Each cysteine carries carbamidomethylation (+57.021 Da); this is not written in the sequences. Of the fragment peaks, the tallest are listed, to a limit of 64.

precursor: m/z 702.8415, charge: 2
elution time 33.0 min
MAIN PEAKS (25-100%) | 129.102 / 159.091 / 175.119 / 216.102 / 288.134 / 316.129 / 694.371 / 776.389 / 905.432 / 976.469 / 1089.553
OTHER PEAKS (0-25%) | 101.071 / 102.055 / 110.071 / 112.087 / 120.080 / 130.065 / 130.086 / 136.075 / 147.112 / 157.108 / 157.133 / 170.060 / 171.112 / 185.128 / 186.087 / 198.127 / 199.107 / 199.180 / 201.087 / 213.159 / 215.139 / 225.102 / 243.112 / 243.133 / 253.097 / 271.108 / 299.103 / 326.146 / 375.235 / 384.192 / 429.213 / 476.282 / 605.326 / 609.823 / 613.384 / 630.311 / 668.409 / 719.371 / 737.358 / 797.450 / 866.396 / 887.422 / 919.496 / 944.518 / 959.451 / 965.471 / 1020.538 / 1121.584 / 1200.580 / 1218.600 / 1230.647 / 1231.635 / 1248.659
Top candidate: WEIAEGNETTVR [secure, 99%]
Modifications: none; Calculated monoisotopic mass: 1403.6681 Da; Precursor mass error: +0.2 ppm; Cleavages seen: 10 of 11; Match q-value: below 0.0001; Order not fixed by the main ion series: T10-V11
Fragment matches: 976.469 y9; 316.129 b2; 1089.553 y10; 776.389 y7; 905.432 y8; 159.091 immonium W; 175.119 y1; 288.134 a2; 1218.600 y11; 476.282 y4; 429.213 b3; 185.128 internal IA; 1200.580 y11-H2O; 887.422 y8-H2O; 719.371 y6; 102.055 immonium E; 201.087 internal AE; 215.139 internal EI-CO; 959.451 y9-NH3; 605.326 y5; 243.133 internal EI; 112.087 immonium R-NH3; 375.235 y3; 157.108 y1-H2O; 157.133 internal IA-CO
Likely interfering peptide: RAVLVEEFTGQR, 2+, precursor 702.88. Ions: 668.409 b6; 737.358 y6; 797.450 b7; 866.396 y7; 944.518 b8; 965.471 y8; 1230.647 b11; 1248.659 y11

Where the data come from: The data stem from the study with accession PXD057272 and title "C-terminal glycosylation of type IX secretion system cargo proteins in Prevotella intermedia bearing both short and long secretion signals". Biological source: Prevotella intermedia ATCC 25611 = DSM 20706. Sample conditions: strain: ATCC 25611; medium: brain-heart infusion and tryptic soy broth with hemin, vitamin K and cysteine; time: 24 h growth. Protein cleavage by trypsin. Acquisition instrument: Orbitrap Fusion Lumos.